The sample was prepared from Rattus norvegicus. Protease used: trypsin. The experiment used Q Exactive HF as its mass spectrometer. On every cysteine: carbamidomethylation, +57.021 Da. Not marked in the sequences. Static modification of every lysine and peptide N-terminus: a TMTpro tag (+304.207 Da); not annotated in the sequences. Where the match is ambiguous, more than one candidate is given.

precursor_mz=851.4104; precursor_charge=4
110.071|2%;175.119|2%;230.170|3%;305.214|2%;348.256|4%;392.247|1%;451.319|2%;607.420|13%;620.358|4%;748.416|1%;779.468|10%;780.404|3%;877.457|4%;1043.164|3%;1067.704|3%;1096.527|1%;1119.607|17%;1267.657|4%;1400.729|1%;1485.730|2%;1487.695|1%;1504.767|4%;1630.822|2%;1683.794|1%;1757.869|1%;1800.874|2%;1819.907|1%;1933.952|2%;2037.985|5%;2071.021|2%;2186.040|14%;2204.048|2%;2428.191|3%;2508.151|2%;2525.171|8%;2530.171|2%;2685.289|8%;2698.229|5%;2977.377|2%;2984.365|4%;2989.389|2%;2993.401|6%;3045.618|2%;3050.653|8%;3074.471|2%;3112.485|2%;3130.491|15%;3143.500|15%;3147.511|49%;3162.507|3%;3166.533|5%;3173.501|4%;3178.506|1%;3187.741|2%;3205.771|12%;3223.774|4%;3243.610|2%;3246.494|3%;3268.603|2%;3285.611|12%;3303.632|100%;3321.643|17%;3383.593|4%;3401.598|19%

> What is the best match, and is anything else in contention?
SLDGAEFSRPAS(+79.97)VSENHDAGPDGDKR (probable); alternatively SLDGAEFSRPASVS(+79.97)ENHDAGPDGDKR (outside chance)

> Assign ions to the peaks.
[(110.07, "immonium H"), (175.12, "y_1"), (305.21, "cleaved tag"), (392.25, "b_1"), (607.42, "y_2"), (620.36, "b_3"), (748.42, "b_5"), (779.47, "y_4"), (877.46, "b_6"), (1119.61, "y_8"), (1267.66, "b_9"), (1485.73, "y_11"), (1504.77, "b_12-H3PO4"), (1683.79, "b_13-H2O"), (1800.87, "y_14"), (1819.91, "b_15-H3PO4"), (1933.95, "b_16-H3PO4"), (2037.99, "y_17-H3PO4"), (2071.02, "b_17-H3PO4"), (2186.04, "b_18-H3PO4"), (2428.19, "y_20-H3PO4"), (2508.15, "y_20-H2O"), (2685.29, "y_23-H3PO4"), (2698.23, "b_24-H3PO4")]